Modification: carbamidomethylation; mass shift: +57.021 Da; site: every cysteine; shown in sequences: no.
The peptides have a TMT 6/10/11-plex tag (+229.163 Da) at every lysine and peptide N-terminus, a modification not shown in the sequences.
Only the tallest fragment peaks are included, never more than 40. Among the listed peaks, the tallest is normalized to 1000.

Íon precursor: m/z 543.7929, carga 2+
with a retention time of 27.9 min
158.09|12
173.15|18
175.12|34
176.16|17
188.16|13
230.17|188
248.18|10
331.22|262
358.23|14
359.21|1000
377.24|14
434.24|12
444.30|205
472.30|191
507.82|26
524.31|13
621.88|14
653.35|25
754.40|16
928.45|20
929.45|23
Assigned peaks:
  175.12 y1
  434.24 y4
  377.24 b1
  524.31 b2
  653.35 b3
  754.40 b4
  158.09 y1-NH3
  230.17 intact tag
First choice: FFETASR (90%)
Mods: only the fixed ones | Monoisotopic mass: 1085.5708 Da | Intensity explained: 15% | Bonds covered: 5 of 6 | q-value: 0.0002 | Observed mass: 1085.571 Da | Order not shown by the fragments: A5-S6

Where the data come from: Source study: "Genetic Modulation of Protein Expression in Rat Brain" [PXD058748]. The sample was taken from Rattus norvegicus. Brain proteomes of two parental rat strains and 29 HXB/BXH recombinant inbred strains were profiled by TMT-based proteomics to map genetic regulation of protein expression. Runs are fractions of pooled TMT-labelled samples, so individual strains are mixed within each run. Experimental condition: material: whole brain. Enzyme: trypsin. Spectra were recorded on Orbitrap Fusion using HCD fragmentation.